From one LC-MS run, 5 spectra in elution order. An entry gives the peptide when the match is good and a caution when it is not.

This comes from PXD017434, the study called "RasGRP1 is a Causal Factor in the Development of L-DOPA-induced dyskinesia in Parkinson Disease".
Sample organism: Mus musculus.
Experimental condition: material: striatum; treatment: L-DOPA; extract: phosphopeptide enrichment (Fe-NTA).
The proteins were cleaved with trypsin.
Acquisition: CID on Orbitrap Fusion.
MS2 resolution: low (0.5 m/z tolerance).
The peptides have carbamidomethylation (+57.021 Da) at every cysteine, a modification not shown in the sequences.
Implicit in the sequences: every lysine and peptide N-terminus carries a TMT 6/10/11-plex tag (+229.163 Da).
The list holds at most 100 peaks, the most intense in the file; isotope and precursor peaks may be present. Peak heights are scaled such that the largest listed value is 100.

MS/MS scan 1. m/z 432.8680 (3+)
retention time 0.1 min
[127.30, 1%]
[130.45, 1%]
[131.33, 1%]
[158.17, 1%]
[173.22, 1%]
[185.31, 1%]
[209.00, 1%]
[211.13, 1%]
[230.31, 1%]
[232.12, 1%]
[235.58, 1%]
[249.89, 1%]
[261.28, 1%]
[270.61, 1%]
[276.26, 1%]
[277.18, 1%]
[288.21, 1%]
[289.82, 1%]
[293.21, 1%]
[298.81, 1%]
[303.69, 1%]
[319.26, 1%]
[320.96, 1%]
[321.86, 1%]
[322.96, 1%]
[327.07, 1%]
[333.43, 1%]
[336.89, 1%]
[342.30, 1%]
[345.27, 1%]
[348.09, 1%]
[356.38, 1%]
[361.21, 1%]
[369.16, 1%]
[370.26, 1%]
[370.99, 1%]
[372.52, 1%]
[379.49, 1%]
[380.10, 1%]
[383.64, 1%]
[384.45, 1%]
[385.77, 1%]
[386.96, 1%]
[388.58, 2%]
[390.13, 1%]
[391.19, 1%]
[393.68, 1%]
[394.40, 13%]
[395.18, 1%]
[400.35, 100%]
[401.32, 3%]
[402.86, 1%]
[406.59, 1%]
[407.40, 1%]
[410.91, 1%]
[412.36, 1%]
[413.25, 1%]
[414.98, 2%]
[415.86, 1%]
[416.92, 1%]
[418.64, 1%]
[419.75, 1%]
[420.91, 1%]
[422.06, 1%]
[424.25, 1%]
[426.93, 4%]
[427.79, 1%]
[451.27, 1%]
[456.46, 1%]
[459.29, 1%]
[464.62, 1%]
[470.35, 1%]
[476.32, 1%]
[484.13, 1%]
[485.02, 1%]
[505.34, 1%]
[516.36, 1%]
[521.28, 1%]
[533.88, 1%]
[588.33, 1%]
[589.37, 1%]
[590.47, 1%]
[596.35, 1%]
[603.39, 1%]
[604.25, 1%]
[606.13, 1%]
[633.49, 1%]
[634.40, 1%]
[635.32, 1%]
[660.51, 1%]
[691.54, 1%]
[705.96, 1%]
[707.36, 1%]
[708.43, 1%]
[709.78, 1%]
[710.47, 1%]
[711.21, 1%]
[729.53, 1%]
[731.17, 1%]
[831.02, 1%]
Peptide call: AASGSGS(ph)THGR (less likely) or AAS(ph)GSGSTHGR (less likely) or AASGS(ph)GSTHGR (less likely) or AASGSGST(ph)HGR (less likely)
Positional isomers that this scan does not fully resolve.
Precursor neutral mass: 1295.582 Da
Peak annotations, taking the likeliest candidate: 400.35 [precursor-H3PO4+++], 426.93 [precursor-H2O+++]

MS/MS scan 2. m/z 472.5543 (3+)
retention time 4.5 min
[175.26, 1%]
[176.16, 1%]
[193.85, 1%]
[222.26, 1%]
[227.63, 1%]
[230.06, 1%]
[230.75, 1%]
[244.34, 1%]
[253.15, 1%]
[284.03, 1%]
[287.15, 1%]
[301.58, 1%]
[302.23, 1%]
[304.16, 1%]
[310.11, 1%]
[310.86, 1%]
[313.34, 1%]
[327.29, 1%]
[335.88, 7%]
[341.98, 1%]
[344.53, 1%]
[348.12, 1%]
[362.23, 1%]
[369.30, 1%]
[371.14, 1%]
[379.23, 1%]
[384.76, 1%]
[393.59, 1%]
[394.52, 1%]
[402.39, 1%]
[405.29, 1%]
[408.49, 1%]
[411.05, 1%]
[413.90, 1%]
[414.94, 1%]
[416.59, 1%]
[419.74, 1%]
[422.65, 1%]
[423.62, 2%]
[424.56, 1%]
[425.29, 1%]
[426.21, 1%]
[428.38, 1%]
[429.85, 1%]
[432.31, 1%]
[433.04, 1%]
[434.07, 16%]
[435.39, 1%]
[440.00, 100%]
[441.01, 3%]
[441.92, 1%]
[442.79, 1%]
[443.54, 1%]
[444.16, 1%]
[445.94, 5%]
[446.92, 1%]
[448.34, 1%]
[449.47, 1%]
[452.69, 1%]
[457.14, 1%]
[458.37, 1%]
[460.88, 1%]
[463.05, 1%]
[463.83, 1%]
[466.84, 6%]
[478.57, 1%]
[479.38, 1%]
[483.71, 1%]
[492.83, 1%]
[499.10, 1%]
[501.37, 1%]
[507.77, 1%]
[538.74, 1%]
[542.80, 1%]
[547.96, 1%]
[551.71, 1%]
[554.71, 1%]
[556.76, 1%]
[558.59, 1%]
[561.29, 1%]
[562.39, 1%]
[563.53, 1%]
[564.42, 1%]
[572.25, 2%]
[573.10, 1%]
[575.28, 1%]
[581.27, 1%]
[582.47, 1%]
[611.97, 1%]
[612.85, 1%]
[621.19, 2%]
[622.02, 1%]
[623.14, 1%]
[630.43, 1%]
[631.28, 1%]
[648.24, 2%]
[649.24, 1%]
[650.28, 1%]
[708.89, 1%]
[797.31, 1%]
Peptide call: RTNS(ph)SEQER (about even) or RT(ph)NSSEQER (less likely) or RTNSS(ph)EQER (less likely)
Positional isomers that this scan does not fully resolve.
Protein: WD repeat-containing protein 37 (Wdr37, Q8CBE3)
Organism: Mus musculus
Precursor neutral mass: 1414.641 Da
Peak annotations, taking the likeliest candidate: 335.88 [b4-H3PO4++], 440.00 [precursor-H3PO4+++], 648.24 [y5], 649.24 [y5 isotope]

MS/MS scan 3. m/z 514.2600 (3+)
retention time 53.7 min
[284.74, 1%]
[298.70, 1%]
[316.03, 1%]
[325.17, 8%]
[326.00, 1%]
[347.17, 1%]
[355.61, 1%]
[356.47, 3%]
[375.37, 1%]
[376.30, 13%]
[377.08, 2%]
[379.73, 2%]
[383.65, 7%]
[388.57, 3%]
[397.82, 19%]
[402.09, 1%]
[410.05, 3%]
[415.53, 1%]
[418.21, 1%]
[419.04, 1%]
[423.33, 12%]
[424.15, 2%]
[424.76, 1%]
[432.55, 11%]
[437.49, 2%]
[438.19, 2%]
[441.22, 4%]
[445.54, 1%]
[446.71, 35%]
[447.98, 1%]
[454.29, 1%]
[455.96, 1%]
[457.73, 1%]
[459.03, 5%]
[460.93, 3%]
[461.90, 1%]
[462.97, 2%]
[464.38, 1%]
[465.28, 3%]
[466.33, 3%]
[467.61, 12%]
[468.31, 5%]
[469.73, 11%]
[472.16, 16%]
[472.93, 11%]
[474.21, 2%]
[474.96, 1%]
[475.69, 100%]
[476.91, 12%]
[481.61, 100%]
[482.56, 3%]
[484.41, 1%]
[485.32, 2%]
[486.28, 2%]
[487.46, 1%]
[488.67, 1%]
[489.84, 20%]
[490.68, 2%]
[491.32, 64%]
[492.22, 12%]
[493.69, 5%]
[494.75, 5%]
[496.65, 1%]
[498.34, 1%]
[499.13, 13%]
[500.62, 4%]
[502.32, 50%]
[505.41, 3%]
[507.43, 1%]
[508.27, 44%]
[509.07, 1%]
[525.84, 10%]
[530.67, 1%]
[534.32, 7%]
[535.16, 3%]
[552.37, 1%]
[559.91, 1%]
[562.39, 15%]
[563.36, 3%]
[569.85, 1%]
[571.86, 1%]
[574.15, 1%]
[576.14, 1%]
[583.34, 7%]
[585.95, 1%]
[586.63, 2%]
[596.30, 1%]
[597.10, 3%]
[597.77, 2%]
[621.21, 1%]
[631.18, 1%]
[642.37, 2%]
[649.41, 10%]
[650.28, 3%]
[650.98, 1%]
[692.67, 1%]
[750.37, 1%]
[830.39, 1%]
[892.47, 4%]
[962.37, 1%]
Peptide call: EAS(ph)PPTSADK (almost certain)
Calculated monoisotopic mass: 1539.7587 Da
Protein: Microtubule-associated protein 2 (Map2, P20357)
Organism: Mus musculus
Precursor neutral mass: 1539.758 Da
Peak annotations: 376.30 [y1], 397.82 [b6-H3PO4++], 441.22 [b7-H3PO4++], 446.71 [b6++], 481.61 [precursor-H3PO4+++], 491.32 [y2], 492.22 [y2 isotope], 499.13 [b3-H3PO4], 508.27 [precursor-H2O+++], 525.84 [b8++], 534.32 [b9-H3PO4++], 562.39 [y3], 563.36 [y3 isotope], 649.41 [y4], 650.28 [y4 isotope], 892.47 [b6]

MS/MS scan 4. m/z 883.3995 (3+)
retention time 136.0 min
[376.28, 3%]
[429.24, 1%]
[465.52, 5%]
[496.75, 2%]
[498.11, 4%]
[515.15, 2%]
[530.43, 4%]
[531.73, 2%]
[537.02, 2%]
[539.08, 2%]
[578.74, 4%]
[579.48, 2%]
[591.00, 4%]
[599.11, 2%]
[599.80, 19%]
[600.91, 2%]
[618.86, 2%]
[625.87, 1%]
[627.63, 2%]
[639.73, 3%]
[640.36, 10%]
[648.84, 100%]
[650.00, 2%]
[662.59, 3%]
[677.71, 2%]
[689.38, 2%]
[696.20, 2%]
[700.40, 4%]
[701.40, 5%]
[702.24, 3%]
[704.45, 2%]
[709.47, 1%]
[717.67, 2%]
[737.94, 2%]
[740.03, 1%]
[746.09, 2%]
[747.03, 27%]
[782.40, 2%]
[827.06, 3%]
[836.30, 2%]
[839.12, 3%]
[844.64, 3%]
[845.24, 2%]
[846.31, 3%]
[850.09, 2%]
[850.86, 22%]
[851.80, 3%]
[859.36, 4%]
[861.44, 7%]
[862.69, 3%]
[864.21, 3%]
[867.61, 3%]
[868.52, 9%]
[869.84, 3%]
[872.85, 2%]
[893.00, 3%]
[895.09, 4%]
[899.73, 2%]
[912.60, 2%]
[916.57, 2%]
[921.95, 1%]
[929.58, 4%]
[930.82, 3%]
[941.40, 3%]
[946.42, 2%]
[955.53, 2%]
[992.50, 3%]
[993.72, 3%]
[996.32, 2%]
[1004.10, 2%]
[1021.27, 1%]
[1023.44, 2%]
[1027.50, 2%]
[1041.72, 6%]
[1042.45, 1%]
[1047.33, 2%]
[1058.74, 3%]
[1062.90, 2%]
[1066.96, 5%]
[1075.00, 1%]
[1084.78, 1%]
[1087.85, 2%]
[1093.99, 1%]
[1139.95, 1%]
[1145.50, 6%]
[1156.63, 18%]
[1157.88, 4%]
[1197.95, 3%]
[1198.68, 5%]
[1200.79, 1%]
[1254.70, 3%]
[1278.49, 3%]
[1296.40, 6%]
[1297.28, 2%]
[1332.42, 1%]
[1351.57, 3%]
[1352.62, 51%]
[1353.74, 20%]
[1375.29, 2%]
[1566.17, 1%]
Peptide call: ASLS(ph)PM(ox)DEPVPDSES(ph)PVEK (more likely than not) or AS(ph)LSPM(ox)DEPVPDSES(ph)PVEK (less likely)
Positional isomers that this scan does not fully resolve.
Protein: Microtubule-associated protein 1B (Map1b, P14873)
Organism: Mus musculus
Precursor neutral mass: 2647.177 Da
Peak annotations, taking the likeliest candidate: 376.28 [y1], 599.80 [y9-H3PO4++], 648.84 [y9++], 701.40 [y4], 702.24 [y4 isotope], 747.03 [y11++], 850.86 [precursor-H3PO4+++], 868.52 [y5], 929.58 [b7-H3PO4], 1027.50 [b7], 1156.63 [b8], 1198.68 [y9-H3PO4], 1254.70 [b10-H3PO4], 1352.62 [b10], 1353.74 [b10 isotope]

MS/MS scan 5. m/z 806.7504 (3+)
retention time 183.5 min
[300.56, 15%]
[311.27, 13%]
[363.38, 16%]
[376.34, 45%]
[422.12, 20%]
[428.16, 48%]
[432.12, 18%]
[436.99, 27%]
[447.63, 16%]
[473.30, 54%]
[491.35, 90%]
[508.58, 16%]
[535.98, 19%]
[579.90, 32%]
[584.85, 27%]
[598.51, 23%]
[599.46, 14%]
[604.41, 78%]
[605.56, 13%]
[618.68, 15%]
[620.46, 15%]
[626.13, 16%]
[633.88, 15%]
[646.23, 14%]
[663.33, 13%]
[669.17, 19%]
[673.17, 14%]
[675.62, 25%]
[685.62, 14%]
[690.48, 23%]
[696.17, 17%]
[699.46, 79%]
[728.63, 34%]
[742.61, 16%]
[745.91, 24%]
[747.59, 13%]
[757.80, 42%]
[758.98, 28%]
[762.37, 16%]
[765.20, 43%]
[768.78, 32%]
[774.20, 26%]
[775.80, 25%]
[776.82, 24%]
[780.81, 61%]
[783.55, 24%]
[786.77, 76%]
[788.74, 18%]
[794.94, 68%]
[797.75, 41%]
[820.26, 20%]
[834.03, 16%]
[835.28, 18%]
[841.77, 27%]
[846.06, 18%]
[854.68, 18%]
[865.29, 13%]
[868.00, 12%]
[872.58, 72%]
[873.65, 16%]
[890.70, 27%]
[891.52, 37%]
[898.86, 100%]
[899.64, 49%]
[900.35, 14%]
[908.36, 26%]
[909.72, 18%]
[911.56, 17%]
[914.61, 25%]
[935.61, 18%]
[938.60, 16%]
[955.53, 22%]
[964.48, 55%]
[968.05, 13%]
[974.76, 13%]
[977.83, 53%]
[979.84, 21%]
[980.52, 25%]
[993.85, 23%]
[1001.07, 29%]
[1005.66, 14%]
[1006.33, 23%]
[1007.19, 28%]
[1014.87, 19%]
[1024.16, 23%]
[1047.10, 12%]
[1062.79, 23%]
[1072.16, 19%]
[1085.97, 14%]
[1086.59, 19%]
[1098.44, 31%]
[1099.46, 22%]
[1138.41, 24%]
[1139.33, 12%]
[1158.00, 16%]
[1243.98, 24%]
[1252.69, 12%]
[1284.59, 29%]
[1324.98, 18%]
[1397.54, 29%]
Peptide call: QNS(ph)TTTGVSVIMNTALDK (about even) or QNST(ph)TTGVSVIMNTALDK (less likely) or QNSTT(ph)TGVSVIMNTALDK (less likely) or QNSTTT(ph)GVSVIMNTALDK (less likely)
Positional isomers that this scan does not fully resolve.
Protein: Serine/threonine-protein kinase DCLK2 (Dclk2, Q6PGN3)
Organism: Mus musculus
Precursor neutral mass: 2417.229 Da
Peak annotations, taking the likeliest candidate: 376.34 [y1], 473.30 [y2-H2O], 491.35 [y2], 604.41 [y3], 605.56 [y3 isotope], 690.48 [b11-H2O++], 699.46 [b11++], 765.20 [b12++], 774.20 [precursor-H3PO4+++], 872.58 [b14++], 898.86 [b15-H2O++], 964.48 [b16++], 1098.44 [b8], 1099.46 [b8 isotope], 1284.59 [b10]